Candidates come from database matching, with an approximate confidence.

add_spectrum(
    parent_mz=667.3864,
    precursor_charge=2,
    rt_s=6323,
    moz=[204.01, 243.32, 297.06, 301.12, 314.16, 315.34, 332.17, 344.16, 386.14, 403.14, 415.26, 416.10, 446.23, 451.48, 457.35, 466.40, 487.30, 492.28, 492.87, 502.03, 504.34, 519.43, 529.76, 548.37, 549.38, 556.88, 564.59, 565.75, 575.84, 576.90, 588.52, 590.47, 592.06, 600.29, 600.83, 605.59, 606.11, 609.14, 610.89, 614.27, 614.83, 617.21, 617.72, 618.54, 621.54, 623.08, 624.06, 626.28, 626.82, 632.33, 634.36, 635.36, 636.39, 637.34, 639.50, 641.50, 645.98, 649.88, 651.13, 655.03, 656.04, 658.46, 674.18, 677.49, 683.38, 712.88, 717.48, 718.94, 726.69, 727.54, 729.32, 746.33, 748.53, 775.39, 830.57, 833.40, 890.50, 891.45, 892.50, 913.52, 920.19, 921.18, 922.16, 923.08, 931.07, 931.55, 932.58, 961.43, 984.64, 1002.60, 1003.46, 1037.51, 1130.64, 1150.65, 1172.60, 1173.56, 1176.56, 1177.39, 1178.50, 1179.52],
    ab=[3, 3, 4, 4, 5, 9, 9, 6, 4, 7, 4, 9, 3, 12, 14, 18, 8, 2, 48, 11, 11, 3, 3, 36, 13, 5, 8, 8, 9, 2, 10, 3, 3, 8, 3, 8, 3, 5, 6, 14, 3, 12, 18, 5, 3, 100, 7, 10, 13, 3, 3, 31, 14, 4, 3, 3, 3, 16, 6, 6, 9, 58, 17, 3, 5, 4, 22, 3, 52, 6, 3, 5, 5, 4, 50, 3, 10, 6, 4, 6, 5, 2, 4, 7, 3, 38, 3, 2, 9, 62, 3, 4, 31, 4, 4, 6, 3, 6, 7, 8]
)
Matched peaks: y2 204.01; y3-H2O 314.16; y3 332.17; y4 403.14; b2-H2O 457.35; y5-NH3 487.30; y5 504.34; b3 588.52; y6-NH3 600.29; y6 617.21; precursor-H2O++ 658.46; b4 717.48; y7 746.33; b5 830.57; b6-H2O 913.52; b6 931.55; b6 13C 932.58; b7-H2O 984.64; b7 1002.60; b7 13C 1003.46; b8 1130.64
Best candidate: [TMTpro]-GLLELTAQNA 99%
Mods: a TMTpro tag on the N-terminus | Formula: C52[13C]7H101N13[15N]2O19 | Error: +0.7 ppm | Cleavages seen: 6 of 9 | Source protein: Activator of 90 kDa heat shock protein ATPase homolog 2 (Ahsa2, Q8N9S3) | Residues: 322-331 | Protein's organism: Mus musculus | Order not fixed by the main ion series: G1-L3, N9-A10

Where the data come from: The analysed material came from Mus musculus. The sample: material: retina; mixed conditions: nine mouse strains at 4, 12 and 18 months, both sexes, plus pooled carrier channel. The sample was digested using trypsin. The measurements used Orbitrap Eclipse as the mass spectrometer and CID for fragmentation. Expect fragment mass errors of up to 0.5 m/z.